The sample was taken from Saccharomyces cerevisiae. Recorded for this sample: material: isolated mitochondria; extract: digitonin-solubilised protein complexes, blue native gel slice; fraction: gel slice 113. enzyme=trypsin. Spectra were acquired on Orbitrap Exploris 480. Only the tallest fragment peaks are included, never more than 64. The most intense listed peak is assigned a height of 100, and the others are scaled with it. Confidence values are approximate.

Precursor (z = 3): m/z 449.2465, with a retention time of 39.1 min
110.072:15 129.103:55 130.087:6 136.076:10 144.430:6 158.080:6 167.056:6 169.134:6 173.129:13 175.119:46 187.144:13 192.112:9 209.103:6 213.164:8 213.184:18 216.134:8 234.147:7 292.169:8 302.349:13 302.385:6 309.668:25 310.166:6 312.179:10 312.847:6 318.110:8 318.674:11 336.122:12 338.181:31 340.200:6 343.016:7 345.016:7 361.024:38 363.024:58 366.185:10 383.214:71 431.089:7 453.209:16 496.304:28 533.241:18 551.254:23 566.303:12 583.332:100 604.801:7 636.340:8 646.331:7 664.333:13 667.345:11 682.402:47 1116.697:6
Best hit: SKSM(ox)TIVSIAHR - almost certain
Molecular formula: C56H100N18O18S; Monoisotopic mass: 1344.7184 Da; Mass error: -0.5 ppm; Share of listed intensity explained: 53%; Backbone bonds with an ion: 8 of 11; Source protein: ATP-dependent permease MDL2, mitochondrial (MDL2, P33311); Measured neutral mass: 1344.718 Da
Labelled peaks:
175.119 y1
312.179 y2
383.214 y3
192.112 y3(2+)
496.304 y4
583.332 y5
292.169 y5(2+)
682.402 y6
216.134 b2
551.254 b5
664.333 b6
366.185 y3-17
566.303 y5-17
533.241 b5-18
646.331 b6-18
636.340 a6
209.103 int AH
318.110 int SM(ox)T-18
336.122 int SM(ox)T
110.072 immonium H